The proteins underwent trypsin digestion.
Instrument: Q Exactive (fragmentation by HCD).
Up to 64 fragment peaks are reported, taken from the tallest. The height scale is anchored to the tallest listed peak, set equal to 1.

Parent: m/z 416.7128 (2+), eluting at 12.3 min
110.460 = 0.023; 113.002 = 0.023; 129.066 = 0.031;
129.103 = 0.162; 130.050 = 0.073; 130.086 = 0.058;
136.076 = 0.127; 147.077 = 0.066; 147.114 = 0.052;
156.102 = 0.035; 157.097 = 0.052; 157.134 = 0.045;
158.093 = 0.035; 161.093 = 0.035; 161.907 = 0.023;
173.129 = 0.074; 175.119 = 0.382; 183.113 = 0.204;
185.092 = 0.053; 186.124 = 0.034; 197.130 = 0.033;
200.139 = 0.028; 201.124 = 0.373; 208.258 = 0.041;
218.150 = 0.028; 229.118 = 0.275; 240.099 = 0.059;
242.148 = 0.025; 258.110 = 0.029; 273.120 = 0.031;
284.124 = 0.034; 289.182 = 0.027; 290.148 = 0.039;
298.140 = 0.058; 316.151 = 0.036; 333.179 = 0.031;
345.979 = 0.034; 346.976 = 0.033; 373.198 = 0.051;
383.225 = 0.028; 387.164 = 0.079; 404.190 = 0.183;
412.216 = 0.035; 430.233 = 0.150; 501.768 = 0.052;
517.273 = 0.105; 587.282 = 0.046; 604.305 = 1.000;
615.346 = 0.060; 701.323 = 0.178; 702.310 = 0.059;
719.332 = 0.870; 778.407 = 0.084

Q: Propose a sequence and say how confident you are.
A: IDSLNDR (confident, 98%)

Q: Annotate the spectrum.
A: {"158.093": "y1-17", "175.119": "y1", "201.124": "a2", "229.118": "b2", "273.120": "y2-17", "290.148": "y2", "298.140": "b3-18", "316.151": "b3", "387.164": "y3-17", "404.190": "y3", "517.273": "y4", "587.282": "y5-17", "604.305": "y5", "701.323": "y6-18", "702.310": "y6-17", "719.332": "y6"}

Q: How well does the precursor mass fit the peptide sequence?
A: The expected m/z is 416.7116, making the error +2.9 ppm.

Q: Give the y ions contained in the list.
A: y1, y2, y3, y4, y5 and y6.

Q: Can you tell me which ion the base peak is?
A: You are looking at y5 at m/z 604.305, which corresponds to the last 5 residues (SLNDR), charge 1+.